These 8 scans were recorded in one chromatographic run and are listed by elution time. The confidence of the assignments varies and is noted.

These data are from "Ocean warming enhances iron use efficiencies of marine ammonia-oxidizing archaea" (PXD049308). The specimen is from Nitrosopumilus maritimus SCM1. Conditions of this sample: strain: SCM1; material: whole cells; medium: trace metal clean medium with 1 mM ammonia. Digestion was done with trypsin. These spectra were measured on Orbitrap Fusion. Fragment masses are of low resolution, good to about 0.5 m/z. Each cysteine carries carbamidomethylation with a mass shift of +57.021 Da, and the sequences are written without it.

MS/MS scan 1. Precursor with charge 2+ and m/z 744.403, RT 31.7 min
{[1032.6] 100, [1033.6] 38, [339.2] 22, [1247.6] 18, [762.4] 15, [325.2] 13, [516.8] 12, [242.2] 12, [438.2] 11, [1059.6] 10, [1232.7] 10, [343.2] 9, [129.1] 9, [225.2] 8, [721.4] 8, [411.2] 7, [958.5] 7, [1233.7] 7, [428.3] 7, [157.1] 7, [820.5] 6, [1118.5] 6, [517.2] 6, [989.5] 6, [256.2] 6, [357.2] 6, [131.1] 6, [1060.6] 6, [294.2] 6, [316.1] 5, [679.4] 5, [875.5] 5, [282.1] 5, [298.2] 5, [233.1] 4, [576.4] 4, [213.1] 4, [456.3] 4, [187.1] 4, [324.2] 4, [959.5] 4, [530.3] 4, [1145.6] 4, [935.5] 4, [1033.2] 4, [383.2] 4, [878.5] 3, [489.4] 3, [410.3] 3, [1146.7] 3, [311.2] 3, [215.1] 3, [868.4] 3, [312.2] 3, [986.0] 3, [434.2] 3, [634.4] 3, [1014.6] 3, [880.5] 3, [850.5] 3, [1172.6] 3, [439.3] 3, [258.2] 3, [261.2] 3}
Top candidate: GVVSLPDVSSIESAK
Confidence: high
Also possible: -
Calculated monoisotopic mass: 1486.7879 Da
Intensity explained: 45%
Protein's organism: Nitrosopumilus maritimus
Fragment annotation: y4 at 434.2, y6 at 634.4, y7 at 721.4, y8 at 820.5, y9 at 935.5, y10 at 1032.6, y10^2+ at 516.8, y11 at 1145.6, y12 at 1232.7, b2 at 157.1, b3 at 256.2, b4 at 343.2, b5 at 456.3, y5-NH3 at 530.3, y10-H2O at 1014.6, b4-H2O at 325.2, b5-H2O at 438.2, a5 at 428.3, a2 or y1-H2O at 129.1, y11 isotope at 1146.7, y12 isotope at 1233.7

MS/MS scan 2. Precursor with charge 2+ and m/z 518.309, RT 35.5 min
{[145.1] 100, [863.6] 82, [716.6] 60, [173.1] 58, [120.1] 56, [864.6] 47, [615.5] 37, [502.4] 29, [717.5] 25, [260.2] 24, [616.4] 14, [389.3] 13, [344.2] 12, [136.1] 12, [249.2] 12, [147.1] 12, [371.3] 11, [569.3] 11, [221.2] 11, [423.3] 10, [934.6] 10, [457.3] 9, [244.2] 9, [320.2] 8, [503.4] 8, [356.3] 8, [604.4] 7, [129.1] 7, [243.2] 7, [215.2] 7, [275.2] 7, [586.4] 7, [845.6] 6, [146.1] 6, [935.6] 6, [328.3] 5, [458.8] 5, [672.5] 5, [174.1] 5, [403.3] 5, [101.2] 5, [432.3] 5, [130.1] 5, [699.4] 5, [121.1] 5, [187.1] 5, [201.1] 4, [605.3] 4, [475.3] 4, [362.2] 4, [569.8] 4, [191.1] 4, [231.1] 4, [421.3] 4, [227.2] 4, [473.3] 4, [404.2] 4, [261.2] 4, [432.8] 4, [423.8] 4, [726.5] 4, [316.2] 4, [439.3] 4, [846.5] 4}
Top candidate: TAFTIIELK
Confidence: high
Also possible: -
Calculated monoisotopic mass: 1034.6012 Da
Intensity explained: 73%
Protein's organism: Nitrosopumilus maritimus
Fragment annotation: y1 at 147.1, y2 at 260.2, y3 at 389.3, y4 at 502.4, y5 at 615.5, y6 at 716.6, y7 at 863.6, y7^2+ at 432.3, y8 at 934.6, b2 at 173.1, b3 at 320.2, b4 at 421.3, y1-H2O at 129.1, y3-H2O at 371.3, y6-NH3 at 699.4, y7-H2O at 845.6, y7-H2O^2+ at 423.3, b4-H2O at 403.3, a2 at 145.1, imm. F at 120.1, y4 isotope at 503.4, y5 isotope at 616.4, y6 isotope at 717.5, y7 isotope at 864.6, y8 isotope at 935.6

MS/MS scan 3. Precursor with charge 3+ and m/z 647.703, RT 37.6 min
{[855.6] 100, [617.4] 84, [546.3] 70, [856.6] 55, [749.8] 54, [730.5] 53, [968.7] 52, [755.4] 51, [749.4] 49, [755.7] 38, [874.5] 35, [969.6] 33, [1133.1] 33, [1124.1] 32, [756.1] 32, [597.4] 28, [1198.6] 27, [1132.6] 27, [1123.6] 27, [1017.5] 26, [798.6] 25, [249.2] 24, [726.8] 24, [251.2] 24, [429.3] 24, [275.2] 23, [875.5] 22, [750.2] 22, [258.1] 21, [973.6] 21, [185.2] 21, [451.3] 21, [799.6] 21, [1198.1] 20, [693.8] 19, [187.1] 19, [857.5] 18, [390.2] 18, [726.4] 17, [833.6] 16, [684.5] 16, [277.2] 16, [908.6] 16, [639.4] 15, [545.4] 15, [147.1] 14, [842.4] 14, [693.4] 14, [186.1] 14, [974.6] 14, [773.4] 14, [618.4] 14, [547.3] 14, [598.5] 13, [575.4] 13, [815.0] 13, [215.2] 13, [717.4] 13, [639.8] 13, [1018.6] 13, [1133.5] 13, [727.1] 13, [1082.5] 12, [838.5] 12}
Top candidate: SNKVPSFNVIGNSPLVLR
Confidence: fairly high
Also possible: -
Calculated monoisotopic mass: 1940.0843 Da
Intensity explained: 28%
Protein's organism: Nitrosopumilus maritimus
Fragment annotation: y5 at 597.4, y6 at 684.5, y7 at 798.6, y8 at 855.6, y9 at 968.7, b4 at 429.3, b4^2+ at 215.2, b8 at 874.5, b9 at 973.6, y8-NH3 at 838.5, y5 isotope at 598.5, y8 isotope at 856.6, b8 isotope at 875.5, y9 isotope at 969.6, b9 isotope at 974.6

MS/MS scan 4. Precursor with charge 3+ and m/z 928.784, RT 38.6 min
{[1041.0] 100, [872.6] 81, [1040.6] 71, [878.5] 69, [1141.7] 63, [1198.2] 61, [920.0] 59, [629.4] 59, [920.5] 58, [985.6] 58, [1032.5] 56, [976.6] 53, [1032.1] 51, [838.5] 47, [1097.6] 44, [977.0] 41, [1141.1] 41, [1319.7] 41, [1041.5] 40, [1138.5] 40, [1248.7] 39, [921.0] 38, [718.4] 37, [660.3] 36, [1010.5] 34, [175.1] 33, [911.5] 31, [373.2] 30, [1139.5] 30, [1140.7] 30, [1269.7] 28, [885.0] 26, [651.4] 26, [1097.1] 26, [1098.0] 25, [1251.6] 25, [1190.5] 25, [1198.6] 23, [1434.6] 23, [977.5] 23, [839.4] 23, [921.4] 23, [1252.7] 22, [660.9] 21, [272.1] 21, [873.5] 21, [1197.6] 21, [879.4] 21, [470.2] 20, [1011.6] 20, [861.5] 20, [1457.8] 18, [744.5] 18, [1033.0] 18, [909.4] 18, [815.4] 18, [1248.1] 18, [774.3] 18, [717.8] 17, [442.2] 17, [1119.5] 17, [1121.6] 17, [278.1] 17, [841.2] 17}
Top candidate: DSSTNSIQIASFVDPTKDPQSYIDR
Confidence: high
Also possible: -
Calculated monoisotopic mass: 2783.3250 Da
Intensity explained: 33%
Protein's organism: Nitrosopumilus maritimus
Fragment annotation: y1 at 175.1, y7 at 878.5, y9 at 1121.6, y11 at 1319.7, y11^2+ at 660.3, y12 at 1434.6, y12^2+ at 717.8, y14^2+ at 841.2, y16^2+ at 920.0, y17^2+ at 976.6, y18^2+ at 1041.0, y19^2+ at 1097.6, y21^2+ at 1197.6, b12 at 1251.6, b4-H2O at 373.2, b8-H2O at 815.4, b3-H2O or y2-H2O at 272.1, y17^3+ or y11-H2O^2+ at 651.4, y7-NH3 or y23^3+ at 861.5, b23^2+ or y22^2+ at 1248.1, y7 isotope at 879.4, b12 isotope at 1252.7

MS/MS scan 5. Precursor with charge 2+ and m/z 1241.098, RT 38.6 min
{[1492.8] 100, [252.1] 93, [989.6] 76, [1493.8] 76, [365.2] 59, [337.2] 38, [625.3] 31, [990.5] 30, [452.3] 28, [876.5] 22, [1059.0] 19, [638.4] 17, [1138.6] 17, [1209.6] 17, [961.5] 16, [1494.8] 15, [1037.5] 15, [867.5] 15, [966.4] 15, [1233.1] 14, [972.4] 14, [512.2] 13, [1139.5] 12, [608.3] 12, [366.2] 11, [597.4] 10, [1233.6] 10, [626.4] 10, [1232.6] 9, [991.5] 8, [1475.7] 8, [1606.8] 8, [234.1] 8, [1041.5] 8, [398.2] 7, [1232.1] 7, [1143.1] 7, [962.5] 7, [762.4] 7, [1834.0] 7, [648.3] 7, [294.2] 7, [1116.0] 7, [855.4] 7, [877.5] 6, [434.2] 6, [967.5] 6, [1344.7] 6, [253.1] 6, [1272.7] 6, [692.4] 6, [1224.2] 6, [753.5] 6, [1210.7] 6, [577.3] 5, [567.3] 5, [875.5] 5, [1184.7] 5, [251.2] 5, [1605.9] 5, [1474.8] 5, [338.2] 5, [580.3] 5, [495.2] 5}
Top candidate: GGHIPDANNIPWATAVNDADGTFK
Confidence: high
Also possible: -
Calculated monoisotopic mass: 2480.1721 Da
Intensity explained: 76%
Protein's organism: Nitrosopumilus maritimus
Fragment annotation: y2 at 294.2, y4 at 452.3, y5 at 567.3, y6 at 638.4, y7 at 753.5, y8 at 867.5, y9 at 966.4, y10 at 1037.5, y11 at 1138.6, y12 at 1209.6, y14 at 1492.8, y15 at 1605.9, y17 at 1834.0, y20^2+ at 1059.0, b3 at 252.1, b4 at 365.2, b6 at 577.3, b7 at 648.3, b8 at 762.4, b9 at 876.5, b10 at 989.6, b12 at 1272.7, y14-H2O at 1474.8, y14-NH3 at 1475.7, b3-H2O at 234.1, b10-NH3 at 972.4, a4 at 337.2, a10 at 961.5, prec-H2O^2+ at 1232.1, b4 isotope at 366.2, b9 isotope at 877.5, y9 isotope at 967.5, b10 isotope at 990.5, y11 isotope at 1139.5, y12 isotope at 1210.7, y14 isotope at 1493.8

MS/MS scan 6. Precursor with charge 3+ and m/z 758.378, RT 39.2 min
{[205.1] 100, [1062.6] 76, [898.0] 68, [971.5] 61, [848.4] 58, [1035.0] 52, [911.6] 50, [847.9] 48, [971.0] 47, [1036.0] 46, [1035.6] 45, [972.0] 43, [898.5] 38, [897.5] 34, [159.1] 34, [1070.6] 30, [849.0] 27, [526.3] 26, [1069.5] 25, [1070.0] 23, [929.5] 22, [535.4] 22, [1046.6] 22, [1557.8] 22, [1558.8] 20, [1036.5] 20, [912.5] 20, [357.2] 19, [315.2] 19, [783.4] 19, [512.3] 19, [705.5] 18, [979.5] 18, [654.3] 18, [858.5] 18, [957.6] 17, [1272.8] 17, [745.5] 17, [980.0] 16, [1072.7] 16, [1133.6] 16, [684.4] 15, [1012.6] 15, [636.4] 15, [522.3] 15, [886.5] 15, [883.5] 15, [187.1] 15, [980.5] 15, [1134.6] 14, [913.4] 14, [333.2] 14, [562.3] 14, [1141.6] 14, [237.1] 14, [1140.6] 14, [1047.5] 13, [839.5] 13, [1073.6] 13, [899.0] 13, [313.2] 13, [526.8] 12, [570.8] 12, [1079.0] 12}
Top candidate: IGLTHNFGATGASCAVHVFQSV
Confidence: high
Also possible: -
Calculated monoisotopic mass: 2272.1059 Da
Intensity explained: 42%
Protein's organism: Nitrosopumilus maritimus
Fragment annotation: y2 at 205.1, y3 at 333.2, y8 at 886.5, y9 at 1046.6, y10 at 1133.6, b5 at 522.3, b6 at 636.4, b7 at 783.4, b9 at 911.6, b10 at 1012.6, b11 at 1069.5, b11^2+ at 535.4, b12 at 1140.6, b12^2+ at 570.8, b16 at 1557.8, b17^2+ at 847.9, b18^2+ at 897.5, b19^2+ at 971.0, b20^2+ at 1035.0, b21^2+ at 1079.0, y2-H2O at 187.1, y3-H2O at 315.2, b11-H2O^2+ at 526.3, a9 at 883.5, b9 isotope at 912.5, y9 isotope at 1047.5, b16 isotope at 1558.8

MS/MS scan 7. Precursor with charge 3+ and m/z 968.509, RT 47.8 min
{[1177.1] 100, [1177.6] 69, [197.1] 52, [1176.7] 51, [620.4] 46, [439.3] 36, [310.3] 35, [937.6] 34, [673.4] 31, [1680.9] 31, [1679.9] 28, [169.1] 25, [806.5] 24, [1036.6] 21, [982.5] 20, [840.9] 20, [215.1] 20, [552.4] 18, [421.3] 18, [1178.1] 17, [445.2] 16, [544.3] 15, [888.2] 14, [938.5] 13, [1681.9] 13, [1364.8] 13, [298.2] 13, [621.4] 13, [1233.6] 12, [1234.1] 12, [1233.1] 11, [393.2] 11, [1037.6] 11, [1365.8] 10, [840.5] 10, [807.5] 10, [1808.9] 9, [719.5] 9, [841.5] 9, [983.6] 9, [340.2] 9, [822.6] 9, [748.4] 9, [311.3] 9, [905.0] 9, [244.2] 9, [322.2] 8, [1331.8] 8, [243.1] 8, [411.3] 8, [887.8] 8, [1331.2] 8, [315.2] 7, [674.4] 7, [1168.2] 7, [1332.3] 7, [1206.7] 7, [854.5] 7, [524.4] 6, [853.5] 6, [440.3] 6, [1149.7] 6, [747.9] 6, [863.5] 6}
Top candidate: EIPVLPAEFVEPSMGTGLVMSVPAHAPK
Confidence: high
Also possible: -
Calculated monoisotopic mass: 2902.4973 Da
Intensity explained: 50%
Protein's organism: Nitrosopumilus maritimus
Fragment annotation: y2 at 244.2, y3 at 315.2, y6 at 620.4, y7 at 719.5, y8 at 806.5, y9 at 937.6, y10 at 1036.6, y11 at 1149.7, y14 at 1364.8, y15^2+ at 748.4, y17 at 1679.9, y18 at 1808.9, y18^2+ at 905.0, y23^2+ at 1176.7, y24^2+ at 1233.6, y24^3+ at 822.6, y26^3+ at 888.2, b2 at 243.1, b3 at 340.2, b4 at 439.3, b5 at 552.4, y3-NH3 at 298.2, b3-H2O at 322.2, b4-H2O at 421.3, a2 at 215.1, a4 at 411.3, a5 at 524.4, y17^2+ or b16-H2O^2+ at 840.5, b4 isotope at 440.3, y6 isotope at 621.4, y8 isotope at 807.5, y9 isotope at 938.5, y10 isotope at 1037.6, y14 isotope at 1365.8, y17 isotope at 1680.9

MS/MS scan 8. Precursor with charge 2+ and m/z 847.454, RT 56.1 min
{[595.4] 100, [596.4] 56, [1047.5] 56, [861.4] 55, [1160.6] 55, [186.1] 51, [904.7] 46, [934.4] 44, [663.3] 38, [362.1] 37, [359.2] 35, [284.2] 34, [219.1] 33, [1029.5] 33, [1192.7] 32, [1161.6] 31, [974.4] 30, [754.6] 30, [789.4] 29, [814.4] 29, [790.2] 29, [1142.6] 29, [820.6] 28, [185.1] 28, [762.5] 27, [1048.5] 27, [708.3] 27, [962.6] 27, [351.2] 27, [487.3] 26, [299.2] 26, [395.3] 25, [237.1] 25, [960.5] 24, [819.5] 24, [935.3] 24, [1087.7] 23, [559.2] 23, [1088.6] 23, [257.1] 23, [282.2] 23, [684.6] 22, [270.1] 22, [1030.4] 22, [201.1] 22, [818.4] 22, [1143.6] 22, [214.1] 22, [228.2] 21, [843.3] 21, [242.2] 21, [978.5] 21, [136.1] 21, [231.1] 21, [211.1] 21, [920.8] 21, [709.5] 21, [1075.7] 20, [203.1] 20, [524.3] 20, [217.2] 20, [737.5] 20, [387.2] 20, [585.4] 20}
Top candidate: STIAETLEIGYLVER
Confidence: low
Also possible: -
Fragment annotation: y8 at 978.5, y10 at 1192.7, y8-H2O at 960.5, b3-H2O at 284.2, b6-H2O at 585.4, b11-H2O at 1160.6, imm. Y at 136.1, b11-H2O isotope at 1161.6